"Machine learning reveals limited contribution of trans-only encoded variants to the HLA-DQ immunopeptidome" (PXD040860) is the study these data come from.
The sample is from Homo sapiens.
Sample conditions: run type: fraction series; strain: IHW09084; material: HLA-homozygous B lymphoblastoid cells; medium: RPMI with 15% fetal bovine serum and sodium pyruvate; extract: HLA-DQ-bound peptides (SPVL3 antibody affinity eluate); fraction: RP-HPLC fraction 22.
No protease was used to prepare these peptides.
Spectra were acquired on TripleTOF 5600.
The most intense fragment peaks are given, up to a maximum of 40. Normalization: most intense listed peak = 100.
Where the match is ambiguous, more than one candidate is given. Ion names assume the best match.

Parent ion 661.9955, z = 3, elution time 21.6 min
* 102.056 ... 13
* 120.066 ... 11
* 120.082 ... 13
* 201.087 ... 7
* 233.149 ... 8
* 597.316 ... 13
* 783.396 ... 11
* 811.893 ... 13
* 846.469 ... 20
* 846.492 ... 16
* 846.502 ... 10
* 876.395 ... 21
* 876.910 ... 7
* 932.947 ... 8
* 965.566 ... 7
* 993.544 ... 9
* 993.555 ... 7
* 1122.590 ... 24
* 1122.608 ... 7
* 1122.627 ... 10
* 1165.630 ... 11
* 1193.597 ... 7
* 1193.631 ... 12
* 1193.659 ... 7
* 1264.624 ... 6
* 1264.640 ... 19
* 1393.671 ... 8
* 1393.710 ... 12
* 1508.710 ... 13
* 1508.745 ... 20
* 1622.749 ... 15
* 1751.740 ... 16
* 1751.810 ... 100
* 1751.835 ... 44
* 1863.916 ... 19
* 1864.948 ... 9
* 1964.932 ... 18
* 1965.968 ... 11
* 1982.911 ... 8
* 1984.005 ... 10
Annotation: y1 = 120.07, y2 = 233.15, b7 = 846.49, b8 = 993.56, b9 = 1122.59, b10 = 1193.63, b10++ = 597.32, b12 = 1393.71, b13 = 1508.75, b14 = 1622.75, b14++ = 811.89, b15 = 1751.84, b16++ = 932.95, y1-H2O = 102.06, a10 = 1165.63, imm. F = 120.08
Top candidate: KVRAIYDFEAAEDNELT
Match confidence: near certain, 99%
Mods: none
Formula: C87H134N22O31
Mass error: +3.1 ppm
Share of listed intensity explained: 40%
Protein's organism: Homo sapiens
Measured neutral mass: 1982.965 Da
Stretches of unproven order: K1-D7, A11-E12